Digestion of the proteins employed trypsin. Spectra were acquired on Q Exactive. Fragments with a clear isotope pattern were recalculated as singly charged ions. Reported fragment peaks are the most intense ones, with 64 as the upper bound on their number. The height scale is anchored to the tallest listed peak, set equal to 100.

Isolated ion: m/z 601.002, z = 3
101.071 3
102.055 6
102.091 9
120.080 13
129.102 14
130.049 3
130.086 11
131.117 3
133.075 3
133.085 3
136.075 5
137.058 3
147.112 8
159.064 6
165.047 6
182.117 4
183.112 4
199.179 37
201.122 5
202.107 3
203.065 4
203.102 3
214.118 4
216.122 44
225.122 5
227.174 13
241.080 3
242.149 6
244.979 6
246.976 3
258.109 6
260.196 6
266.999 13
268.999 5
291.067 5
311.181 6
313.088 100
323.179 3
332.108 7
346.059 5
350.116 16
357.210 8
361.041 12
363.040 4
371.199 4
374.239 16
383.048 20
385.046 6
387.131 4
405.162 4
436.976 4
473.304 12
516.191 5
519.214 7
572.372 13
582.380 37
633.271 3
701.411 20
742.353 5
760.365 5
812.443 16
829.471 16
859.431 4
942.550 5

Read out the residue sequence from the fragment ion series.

The precursor ion at m/z 601.002 carries charge 3+, so its neutral mass is 1799.984 Da.

y-ion series, C-terminus onward, starting at 19.018 (water plus a proton):
y1 147.112: +128.094 = K
y2 260.196: +113.084 = L/I
y3 374.239: +114.043 = N
y4 473.304: +99.065 = V
y5 572.372: +99.068 = V
y6 701.411: +129.039 = E
y7 829.471: +128.060 = Q
y8 942.550: +113.079 = L/I
What is left from the last y ion to MH+: 858.44 = unidentified residues

b series, reading in from the N-terminus, initial value a proton (1.007):
b2 227.174: +226.167 = a gap consistent with L/I + L/I
b? 760.365: +533.191 = unidentified residues
b? 859.431: +99.066 = V

Result: {226.167}{533.191}VLQEVVNLK, incomplete where a mass is shown. Any L could be I.

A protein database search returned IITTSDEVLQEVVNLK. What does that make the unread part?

II accounts for the 226.167 gap (calc. 226.168).
TTSDE accounts for the 533.191 gap (calc. 533.197).
The whole peptide comes to 1799.988 Da, against 1799.984 measured.

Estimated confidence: 0.99
What each peak is: imm Q at 101.071 | imm E at 102.055 | y1-H2O at 129.102 | y1-NH3 at 130.086 | y1 at 147.112 | a2 at 199.179 | b2 at 227.174 | y2 at 260.196 | int(SDE) at 332.108 | y3-NH3 at 357.210 | y3 at 374.239 | y4 at 473.304 | y5 at 572.372 | y6 at 701.411 | b7-H2O at 742.353 | b7 at 760.365 | y7-NH3 at 812.443 | y7 at 829.471 | b8 at 859.431 | y8 at 942.550